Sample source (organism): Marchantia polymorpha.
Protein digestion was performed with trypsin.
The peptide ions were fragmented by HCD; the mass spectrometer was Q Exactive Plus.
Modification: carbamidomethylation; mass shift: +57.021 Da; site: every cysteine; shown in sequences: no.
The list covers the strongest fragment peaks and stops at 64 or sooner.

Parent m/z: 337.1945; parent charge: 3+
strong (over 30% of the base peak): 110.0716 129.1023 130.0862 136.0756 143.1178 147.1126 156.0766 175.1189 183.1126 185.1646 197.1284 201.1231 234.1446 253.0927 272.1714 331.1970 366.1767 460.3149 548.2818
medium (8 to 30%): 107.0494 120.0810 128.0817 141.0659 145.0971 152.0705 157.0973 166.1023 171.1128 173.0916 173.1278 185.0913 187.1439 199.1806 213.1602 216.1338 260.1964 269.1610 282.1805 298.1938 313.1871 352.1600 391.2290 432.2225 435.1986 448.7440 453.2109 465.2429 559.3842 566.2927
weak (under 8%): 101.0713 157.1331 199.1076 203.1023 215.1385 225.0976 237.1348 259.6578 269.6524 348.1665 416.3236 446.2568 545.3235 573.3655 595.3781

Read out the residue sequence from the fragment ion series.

At charge 3+, a precursor m/z of 337.1945 gives a neutral mass of 1008.562 Da.

y ions: C-terminus first, starting mass water plus a proton (19.018):
y1 147.1126: +128.0948 = K
y2 234.1446: +87.0320 = S
y3 331.1970: +97.0524 = P
y5 545.3235: +214.1265 = a mass that would fit L/I + T
Subtract the last y ion from the whole peptide (MH+): 464.25 = a stretch of undetermined residues

In the b series, reading runs from the N-terminus and begins at a proton (1.007):
b? 366.1767: +365.1694 = a stretch of undetermined residues
b? 465.2429: +99.0662 = V
b? 566.2927: +101.0498 = T

Across the two ladders, b 566.2927 to the complement of y 331.1970: 113.09 = L/I

Partial sequence: <365.1694>VTLPSK. Each L may be isoleucine.

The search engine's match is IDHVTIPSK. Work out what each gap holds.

365.1694: IDH, 365.170 by calculation
Peptide mass: 1008.560 Da (calculated).

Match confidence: 0.99
Interpreted peaks:
110.0716 → Imm-H
129.1023 → y1-H2O
130.0862 → y1-NH3
147.1126 → y1
157.0973 → y3-H2O++
166.1023 → y3++
201.1231 → a2
216.1338 → y2-H2O
234.1446 → y2
313.1871 → y3-H2O
331.1970 → y3
348.1665 → b3-H2O
352.1600 → int DHV
366.1767 → b3
391.2290 → y7++
448.7440 → y8++
453.2109 → int DHVT
465.2429 → b4
545.3235 → y5
548.2818 → b5-H2O
566.2927 → b5